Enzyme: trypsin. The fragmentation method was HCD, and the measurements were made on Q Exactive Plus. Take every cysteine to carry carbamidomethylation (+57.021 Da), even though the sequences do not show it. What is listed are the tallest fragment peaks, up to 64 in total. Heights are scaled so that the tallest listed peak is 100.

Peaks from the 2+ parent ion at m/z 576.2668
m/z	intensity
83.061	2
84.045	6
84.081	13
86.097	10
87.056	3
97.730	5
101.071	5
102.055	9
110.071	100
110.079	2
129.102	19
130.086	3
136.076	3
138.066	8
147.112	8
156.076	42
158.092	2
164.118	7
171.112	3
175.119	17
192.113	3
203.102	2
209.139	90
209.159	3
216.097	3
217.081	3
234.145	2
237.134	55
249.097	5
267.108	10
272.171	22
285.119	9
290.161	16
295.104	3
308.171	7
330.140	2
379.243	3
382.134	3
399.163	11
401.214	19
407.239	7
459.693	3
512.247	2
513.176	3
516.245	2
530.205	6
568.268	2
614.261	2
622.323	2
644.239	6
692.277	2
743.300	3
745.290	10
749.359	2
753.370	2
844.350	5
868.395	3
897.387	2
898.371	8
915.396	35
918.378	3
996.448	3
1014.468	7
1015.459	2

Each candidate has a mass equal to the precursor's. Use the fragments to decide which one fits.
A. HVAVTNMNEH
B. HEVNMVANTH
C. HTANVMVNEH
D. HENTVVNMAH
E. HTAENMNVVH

A fits best. Matched b and y ions by option: 15 for A, 4 for B, 6 for C, 4 for D and 4 for E.

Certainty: 99%
Annotation: 110.071 = immonium H; 209.139 = a2; 237.134 = b2; 156.076 = y1; 915.396 = y8; 290.161 = b3-H2O; 399.163 = y3; 267.108 = y2-H2O; 745.290 = y6; 102.055 = immonium E; 285.119 = y2; 138.066 = y1-H2O; 898.371 = y8-NH3; 407.239 = b4; 1014.468 = y9; 308.171 = b3; 84.045 = immonium E-H2O; 530.205 = y4; 644.239 = y5; 844.350 = y7; 996.448 = b9; 379.243 = a4; 216.097 = int(TN); 171.112 = int(VA); 382.134 = y3-NH3; 513.176 = y4-NH3; 87.056 = immonium N; 753.370 = b7; 622.323 = b6; 897.387 = y8-H2O